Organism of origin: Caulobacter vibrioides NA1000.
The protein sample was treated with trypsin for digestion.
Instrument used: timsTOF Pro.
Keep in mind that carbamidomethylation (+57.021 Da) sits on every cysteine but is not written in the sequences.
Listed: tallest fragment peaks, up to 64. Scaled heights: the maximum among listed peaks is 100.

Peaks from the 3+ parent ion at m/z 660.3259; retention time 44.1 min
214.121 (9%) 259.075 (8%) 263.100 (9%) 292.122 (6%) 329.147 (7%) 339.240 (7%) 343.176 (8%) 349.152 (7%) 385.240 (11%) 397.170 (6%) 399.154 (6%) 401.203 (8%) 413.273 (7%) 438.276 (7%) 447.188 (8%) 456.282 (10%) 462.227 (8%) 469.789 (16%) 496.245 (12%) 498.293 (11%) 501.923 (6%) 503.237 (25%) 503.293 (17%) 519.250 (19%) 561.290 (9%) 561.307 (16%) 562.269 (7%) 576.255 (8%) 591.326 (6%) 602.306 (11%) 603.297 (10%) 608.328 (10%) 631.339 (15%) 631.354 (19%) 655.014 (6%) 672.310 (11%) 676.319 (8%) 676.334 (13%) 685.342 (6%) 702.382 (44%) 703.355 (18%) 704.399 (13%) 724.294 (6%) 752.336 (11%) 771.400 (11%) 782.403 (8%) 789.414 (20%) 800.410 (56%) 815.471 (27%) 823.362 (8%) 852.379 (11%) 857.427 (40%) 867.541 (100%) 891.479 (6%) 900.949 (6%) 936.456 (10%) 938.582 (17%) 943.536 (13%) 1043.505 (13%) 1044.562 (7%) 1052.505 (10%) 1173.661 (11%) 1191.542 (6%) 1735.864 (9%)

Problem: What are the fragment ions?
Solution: 343.176 (y6-H2O 2+), 349.152 (b3), 462.227 (b4), 503.237 (y4), 561.307 (b5), 602.306 (y5), 676.334 (b6), 685.342 (y6-H2O), 703.355 (y6), 771.400 (b7-H2O), 782.403 (y7-H2O), 789.414 (b7), 800.410 (y7), 857.427 (y8), 1043.505 (y10)

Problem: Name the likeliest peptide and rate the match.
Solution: YQGLVDLFDAGPTVACPR
Confidence in the match: 99%
Next best: none close
Looks chimeric with: VDNLM(ox)YAITQLAQTNLR, 3+, precursor 660.68. Ions: 329.147 (b3), 503.293 (y4), 631.354 (y5), 815.471 (y7), 823.362 (b7), 936.456 (b8), 943.536 (y8)